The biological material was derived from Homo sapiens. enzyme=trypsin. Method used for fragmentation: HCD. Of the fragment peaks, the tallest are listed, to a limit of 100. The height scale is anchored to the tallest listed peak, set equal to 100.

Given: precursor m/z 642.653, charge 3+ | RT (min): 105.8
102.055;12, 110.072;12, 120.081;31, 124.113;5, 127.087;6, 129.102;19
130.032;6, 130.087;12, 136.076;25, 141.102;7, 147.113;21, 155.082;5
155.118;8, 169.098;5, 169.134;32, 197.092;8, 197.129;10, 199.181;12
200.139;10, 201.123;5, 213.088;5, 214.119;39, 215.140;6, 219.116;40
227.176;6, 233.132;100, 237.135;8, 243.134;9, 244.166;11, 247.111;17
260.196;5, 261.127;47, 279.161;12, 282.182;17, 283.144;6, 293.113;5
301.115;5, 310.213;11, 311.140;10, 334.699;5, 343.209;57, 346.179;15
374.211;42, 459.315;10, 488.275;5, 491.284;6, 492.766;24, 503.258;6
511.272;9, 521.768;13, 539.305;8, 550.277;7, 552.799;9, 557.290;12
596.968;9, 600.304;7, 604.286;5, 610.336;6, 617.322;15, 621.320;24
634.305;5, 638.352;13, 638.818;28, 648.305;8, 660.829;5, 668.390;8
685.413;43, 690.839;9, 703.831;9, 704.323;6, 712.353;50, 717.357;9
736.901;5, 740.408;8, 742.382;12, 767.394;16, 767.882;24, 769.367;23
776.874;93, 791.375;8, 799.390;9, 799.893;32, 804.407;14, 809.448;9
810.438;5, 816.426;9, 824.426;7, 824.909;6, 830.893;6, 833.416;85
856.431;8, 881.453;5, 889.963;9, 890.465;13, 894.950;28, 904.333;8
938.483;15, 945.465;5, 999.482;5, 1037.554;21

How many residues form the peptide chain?
15 amino acid residues.

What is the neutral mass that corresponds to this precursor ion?
1924.937 Da, found by subtracting 1.00728 from the m/z and multiplying the difference by 3.

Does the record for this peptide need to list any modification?
Yes. To be listed: oxidation on M1.

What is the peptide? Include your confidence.
M[+15.9949]LIEFYESPDPERRK
Match confidence: confident

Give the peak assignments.
y(1) 147.113; y(3) 459.315; y(5) 685.413; y(5)^2+ 343.209; y(8)^2+ 492.766; y(9)^2+ 557.290; y(10)^2+ 638.818; y(11)^2+ 712.353; y(12)^2+ 776.874; y(13)^2+ 833.416; y(14)^2+ 889.963; b(2) 261.127; b(3) 374.211; b(4) 503.258; y(1)-H2O 129.102; y(1)-NH3 130.087; y(5)-NH3 668.390; y(5)-NH3^2+ 334.699; y(13)-NH3^2+ 824.909; y(14)-NH3^2+ 881.453; b(2)-CH4SO 197.129; b(3)-CH4SO 310.213; a(2) 233.132; parent-CH4SO^3+ 621.320; internal LI-CO 199.181; internal PD 213.088; internal IE-CO 215.140; internal LI 227.176; internal IE 243.134; internal FY-CO 283.144; internal YE 293.113; internal FY 311.140; internal PERR 539.305; E immonium 102.055; F immonium 120.081; Y immonium 136.076; y(14)^2+ M+1 890.465

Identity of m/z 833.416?
The ion y(13)^2+ accounts for m/z 833.416: the last 13 residues (IEFYESPDPERRK), charge 2+.

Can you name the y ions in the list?
y1, y3, y5, y8, y9, y10, y11, y12, y13 and y14.